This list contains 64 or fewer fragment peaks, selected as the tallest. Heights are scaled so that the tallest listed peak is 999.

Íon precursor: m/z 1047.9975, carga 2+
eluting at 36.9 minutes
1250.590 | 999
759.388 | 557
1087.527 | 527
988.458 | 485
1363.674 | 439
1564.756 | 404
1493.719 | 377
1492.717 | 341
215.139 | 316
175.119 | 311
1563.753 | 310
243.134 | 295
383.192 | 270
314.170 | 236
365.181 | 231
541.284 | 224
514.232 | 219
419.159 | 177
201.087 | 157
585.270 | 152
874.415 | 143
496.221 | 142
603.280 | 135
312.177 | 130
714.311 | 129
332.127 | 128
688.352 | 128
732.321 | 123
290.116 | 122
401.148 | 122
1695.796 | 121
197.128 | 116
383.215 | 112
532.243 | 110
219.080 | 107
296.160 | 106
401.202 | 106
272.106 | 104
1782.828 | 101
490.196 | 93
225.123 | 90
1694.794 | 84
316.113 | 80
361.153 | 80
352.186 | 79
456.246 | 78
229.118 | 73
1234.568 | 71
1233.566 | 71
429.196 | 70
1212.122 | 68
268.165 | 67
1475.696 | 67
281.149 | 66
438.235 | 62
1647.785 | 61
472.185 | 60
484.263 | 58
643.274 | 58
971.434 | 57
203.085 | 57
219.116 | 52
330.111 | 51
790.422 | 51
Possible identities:
1. ELASMAEIYVNDAFGTAHR (99%)
Mods: none; Intensity explained: 84%; Cleavages seen: 17 of 18; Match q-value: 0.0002; Protein's organism: Acetivibrio thermocellus; Precursor neutral mass: 2093.980 Da; Order taken from the database: E1-L2
Explained peaks: 1250.590 is y11, 759.388 is y7, 1087.527 is y10, 988.458 is y9, 1363.674 is y12, 1564.756 is y14 M+1, 1493.719 is y13 M+1, 1492.717 is y13, 215.139 is a2, 175.119 is y1, 1563.753 is y14, 243.134 is b2, 383.192 is b4-18, 314.170 is b3, 541.284 is y5, 514.232 is b5-18, 419.159 is int SMAE, 201.087 is int AE, 585.270 is b6-18, 874.415 is y8, 603.280 is b6, 312.177 is y2, 714.311 is b7-18, 332.127 is int MAE, 688.352 is y6, 732.321 is b7, 290.116 is int ASM, 1695.796 is y15 M+1, 383.215 is y3, 532.243 is b5, 219.080 is int SM, 296.160 is b3-18, 401.202 is b4, 272.106 is int ASM-18, 225.123 is b2-18, 1694.794 is y15, 361.153 is int ASMA, 1234.568 is y11-17 M+1, 1233.566 is y11-17, 1475.696 is y13-17, 484.263 is y4, 971.434 is y9-17, 203.085 is int MA

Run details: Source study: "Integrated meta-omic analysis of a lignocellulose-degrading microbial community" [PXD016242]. Sample conditions: organism: SEM1b microbial consortium (Ruminiclostridium thermocellum, Coprothermobacter proteolyticus, Methanothermobacter thermautotrophicus and others); material: cells from culture; medium: spruce cellulose medium; time: 18 h. Enzymatic digestion was performed using trypsin. Instrument: Q Exactive, HCD.